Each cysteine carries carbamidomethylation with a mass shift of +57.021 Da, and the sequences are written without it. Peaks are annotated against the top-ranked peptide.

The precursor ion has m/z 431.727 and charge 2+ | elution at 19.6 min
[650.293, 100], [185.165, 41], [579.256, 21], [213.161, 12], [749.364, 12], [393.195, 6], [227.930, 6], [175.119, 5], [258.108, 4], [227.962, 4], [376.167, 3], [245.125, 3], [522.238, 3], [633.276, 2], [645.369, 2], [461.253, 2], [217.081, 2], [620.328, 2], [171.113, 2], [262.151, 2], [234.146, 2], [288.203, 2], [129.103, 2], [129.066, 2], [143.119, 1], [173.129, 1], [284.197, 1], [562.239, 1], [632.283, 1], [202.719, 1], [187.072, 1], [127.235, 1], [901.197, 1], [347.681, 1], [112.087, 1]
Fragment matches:
175.119,y1 +R
262.151,y2 +S
393.195,y3 +M
522.238,y4 +E
579.256,y5 +G
650.293,y6 +A
749.364,y7 +V
213.161,b2 +LV
284.197,b3 +A
245.125,y2-NH3
376.167,y3-NH3
632.283,y6-H2O
185.165,a2
129.066,AG internal
143.119,VA-CO internal
171.113,VA internal
187.072,GE internal
258.108,AGE internal
112.087,R-NH3 immonium
Candidates, best first:
  LVAGEMSR - 99%
Formula: C35H63N11O12S; Theoretical neutral mass: 861.4378 Da; Explained intensity: 87%; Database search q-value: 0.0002; Protein: 3-hydroxyacyl-CoA dehydrogenase type-2 (Hsd17b10, G5BAY5); Protein positions: 131-138; Taxon: Heterocephalus glaber; Neutral mass: 861.439 Da

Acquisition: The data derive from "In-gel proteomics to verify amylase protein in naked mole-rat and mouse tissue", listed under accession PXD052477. The study's record names Mus musculus and Heterocephalus glaber. Experimental condition: extract: in-gel tryptic digest. Protein cleavage by trypsin. Run on Orbitrap Exploris 480, fragmented with HCD.